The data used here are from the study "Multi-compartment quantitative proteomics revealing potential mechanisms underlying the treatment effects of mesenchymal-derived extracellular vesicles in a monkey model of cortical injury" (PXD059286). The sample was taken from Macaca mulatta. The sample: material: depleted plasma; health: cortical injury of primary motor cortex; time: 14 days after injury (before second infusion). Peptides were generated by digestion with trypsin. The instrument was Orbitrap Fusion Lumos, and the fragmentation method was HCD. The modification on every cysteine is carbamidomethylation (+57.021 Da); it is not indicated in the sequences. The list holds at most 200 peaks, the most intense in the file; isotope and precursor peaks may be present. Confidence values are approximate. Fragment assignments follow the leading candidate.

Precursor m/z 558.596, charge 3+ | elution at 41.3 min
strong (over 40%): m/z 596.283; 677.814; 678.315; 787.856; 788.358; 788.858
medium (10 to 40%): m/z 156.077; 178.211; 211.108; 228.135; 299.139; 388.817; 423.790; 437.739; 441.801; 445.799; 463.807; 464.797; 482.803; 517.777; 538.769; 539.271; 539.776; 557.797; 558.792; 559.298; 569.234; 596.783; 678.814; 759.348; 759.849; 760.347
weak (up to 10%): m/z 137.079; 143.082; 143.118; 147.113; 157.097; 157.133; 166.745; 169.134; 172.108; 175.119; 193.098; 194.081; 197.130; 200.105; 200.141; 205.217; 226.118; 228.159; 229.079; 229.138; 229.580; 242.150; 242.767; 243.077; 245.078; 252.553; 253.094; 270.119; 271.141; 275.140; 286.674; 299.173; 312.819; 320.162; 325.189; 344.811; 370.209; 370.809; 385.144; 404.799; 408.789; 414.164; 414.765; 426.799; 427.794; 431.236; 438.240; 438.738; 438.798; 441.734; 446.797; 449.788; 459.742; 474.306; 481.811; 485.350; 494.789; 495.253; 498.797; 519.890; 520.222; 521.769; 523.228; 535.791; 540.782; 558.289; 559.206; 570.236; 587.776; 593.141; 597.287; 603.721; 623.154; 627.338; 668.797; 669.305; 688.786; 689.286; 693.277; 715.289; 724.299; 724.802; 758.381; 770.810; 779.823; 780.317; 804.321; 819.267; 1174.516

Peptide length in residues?
It contains 15 residues.

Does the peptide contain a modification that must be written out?
No, none to report.

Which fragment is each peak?
b(2) at 157.097, int(QA-CO) at 172.108, y(1) at 175.119, int(QA) at 200.105, b(3) at 320.162, y(4) at 431.236, y(8)++ at 437.739, y(8)++ 13C at 438.240, y(8)++ 13C2 at 438.738, y(9)++ at 495.253, y(10)++ at 538.769, y(10)++ 13C at 539.271, y(10)++ 13C2 at 539.776, y(11)++ at 596.283, y(11)++ 13C at 596.783, y(11)++ 13C2 at 597.287, y(6)-NH3 at 627.338, y(12)-NH3++ at 669.305, y(12)++ at 677.814, y(12)++ 13C at 678.315, y(12)++ 13C2 at 678.814, y(7)-NH3 at 758.381, y(13)++ at 759.348, y(13)++ 13C at 759.849, y(13)++ 13C2 at 760.347, y(14)++ at 787.856, y(14)++ 13C at 788.358, y(14)++ 13C2 at 788.858

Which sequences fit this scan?
VGYYDSDVMGRGQAR [99%]

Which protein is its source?
Alpha-2-macroglobulin (A2M, I0FKF5), residues 705 to 719; the same sequence is also encoded elsewhere (other genes: 2).

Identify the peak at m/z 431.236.
Ion y(4) is the peak at m/z 431.236: the last 4 residues (GQAR), charge 1+.

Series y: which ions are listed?
y1, y4, y8, y9, y10, y11, y12, y13 and y14.

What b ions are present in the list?
b2 and b3.